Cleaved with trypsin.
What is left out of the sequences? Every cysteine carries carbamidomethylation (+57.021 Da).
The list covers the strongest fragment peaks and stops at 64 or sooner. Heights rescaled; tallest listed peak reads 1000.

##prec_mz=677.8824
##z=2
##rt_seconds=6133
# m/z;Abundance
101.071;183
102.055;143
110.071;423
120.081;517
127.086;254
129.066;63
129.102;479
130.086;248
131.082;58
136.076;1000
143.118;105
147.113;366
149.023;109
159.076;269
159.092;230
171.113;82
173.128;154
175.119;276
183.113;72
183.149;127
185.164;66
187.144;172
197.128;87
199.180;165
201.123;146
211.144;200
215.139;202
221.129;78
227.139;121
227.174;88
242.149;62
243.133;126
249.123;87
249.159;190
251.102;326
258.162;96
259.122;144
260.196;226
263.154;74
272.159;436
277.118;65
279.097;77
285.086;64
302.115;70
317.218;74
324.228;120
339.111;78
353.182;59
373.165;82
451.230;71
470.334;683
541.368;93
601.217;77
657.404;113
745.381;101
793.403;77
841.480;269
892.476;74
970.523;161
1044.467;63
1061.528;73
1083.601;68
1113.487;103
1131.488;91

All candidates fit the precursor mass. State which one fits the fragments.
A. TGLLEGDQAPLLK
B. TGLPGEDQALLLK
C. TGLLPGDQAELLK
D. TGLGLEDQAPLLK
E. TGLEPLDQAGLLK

A, TGLLEGDQAPLLK. The b and y ion matches total 9 for A, 5 for B, 6 for C, 7 for D and 5 for E.

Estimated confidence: near certain, 99%
What each peak is: 101.071 Imm-Q, 102.055 Imm-E, 129.102 y(1)-H2O, 130.086 y(1)-NH3, 131.082 a(2), 147.113 y(1), 159.076 b(2), 260.196 y(2), 272.159 b(3), 324.228 int(PLL), 470.334 y(4), 541.368 y(5), 841.480 y(8), 970.523 y(9), 1083.601 y(10)